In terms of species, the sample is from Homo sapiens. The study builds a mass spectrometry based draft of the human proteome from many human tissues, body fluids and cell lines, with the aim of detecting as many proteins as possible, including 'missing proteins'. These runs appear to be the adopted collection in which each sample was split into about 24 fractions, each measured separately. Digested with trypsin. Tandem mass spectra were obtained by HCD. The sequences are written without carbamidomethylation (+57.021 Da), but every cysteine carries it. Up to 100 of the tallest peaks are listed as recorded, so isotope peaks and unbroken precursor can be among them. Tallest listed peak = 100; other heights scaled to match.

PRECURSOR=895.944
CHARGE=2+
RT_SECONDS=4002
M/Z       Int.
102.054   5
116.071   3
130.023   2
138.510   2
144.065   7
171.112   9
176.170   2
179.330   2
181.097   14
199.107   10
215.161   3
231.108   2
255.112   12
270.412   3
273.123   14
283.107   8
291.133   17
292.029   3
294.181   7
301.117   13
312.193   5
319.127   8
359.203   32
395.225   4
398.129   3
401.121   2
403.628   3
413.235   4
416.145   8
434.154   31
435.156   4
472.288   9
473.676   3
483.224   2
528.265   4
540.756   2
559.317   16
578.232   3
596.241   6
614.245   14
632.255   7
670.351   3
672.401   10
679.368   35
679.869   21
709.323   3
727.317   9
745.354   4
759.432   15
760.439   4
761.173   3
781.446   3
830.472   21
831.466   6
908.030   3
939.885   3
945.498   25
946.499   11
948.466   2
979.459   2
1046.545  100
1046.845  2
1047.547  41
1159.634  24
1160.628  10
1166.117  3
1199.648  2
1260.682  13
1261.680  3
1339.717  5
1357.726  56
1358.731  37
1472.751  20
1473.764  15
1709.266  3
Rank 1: [+42.0106]-EFDPTITDASLSLPSR
P(correct): 0.99
Mods: acetylation on the N-terminus; Formula: C78H123N19O29; Theoretical neutral mass: 1789.8734 Da; Share of listed intensity explained: 85%; Bonds covered: 12 of 15; Taxon: Homo sapiens; Observed mass: 1789.873 Da; Residues whose order the peaks leave open: E1-F2, P14-R16
Peaks accounted for:
m/z 359.203: y3+ +PSR
m/z 472.288: y4+ +L
m/z 559.317: y5+ +S
m/z 672.401: y6+ +L
m/z 759.432: y7+ +S
m/z 830.472: y8+ +A
m/z 945.498: y9+ +D
m/z 1046.545: y10+ +T
m/z 1159.634: y11+ +I
m/z 1260.682: y12+ +T
m/z 1357.726: y13+ +P
m/z 679.368: y13++
m/z 1472.751: y14+ +D
m/z 319.127: b2+ +[+42.0106]-EF
m/z 434.154: b3+ +D
m/z 632.255: b5+ +PT
m/z 1339.717: y13-H2O+
m/z 670.351: y13-H2O++
m/z 301.117: b2-H2O+
m/z 416.145: b3-H2O+
m/z 614.245: b5-H2O+
m/z 727.317: b6-H2O+
m/z 144.065: a1+
m/z 291.133: a2+
m/z 171.112: internal PT-CO
m/z 181.097: internal PT-H2O
m/z 199.107: internal PT
m/z 294.181: internal PTI-H2O
m/z 312.193: internal PTI
m/z 528.265: internal PTITD
m/z 102.054: imm E
m/z 435.156: b3+ iso1
m/z 679.869: y13++ iso1
m/z 760.439: y7+ iso1
m/z 946.499: y9+ iso1
m/z 1047.547: y10+ iso1
m/z 1160.628: y11+ iso1
m/z 1261.680: y12+ iso1
m/z 1358.731: y13+ iso1
m/z 1473.764: y14+ iso1